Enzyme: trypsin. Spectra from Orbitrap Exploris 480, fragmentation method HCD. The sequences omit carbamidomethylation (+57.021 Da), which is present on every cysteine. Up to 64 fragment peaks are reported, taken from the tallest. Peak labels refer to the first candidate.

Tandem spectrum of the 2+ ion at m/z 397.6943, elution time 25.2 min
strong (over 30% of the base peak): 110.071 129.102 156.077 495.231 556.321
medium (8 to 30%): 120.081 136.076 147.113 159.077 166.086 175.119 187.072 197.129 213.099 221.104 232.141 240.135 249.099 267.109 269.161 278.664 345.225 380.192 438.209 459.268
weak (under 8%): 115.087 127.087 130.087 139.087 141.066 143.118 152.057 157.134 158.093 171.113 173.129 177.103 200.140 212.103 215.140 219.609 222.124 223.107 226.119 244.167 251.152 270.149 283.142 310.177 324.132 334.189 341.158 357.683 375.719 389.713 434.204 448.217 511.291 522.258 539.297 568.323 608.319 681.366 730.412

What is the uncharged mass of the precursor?
Computed: 793.374 Da. Method: (m/z − 1.00728) × 2.

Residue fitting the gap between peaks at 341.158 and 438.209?
A gap of 97.051 fits proline (P), residue mass 97.053.

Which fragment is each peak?
156.077	y1
213.099	y2
341.158	y3
438.209	y4
219.609	y4++
495.231	y5
608.319	y6
187.072	b2
324.132	y3-NH3
159.077	a2
283.142	internal-GPQ
110.071	H immonium

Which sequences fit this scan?
DALGPQGH - 99%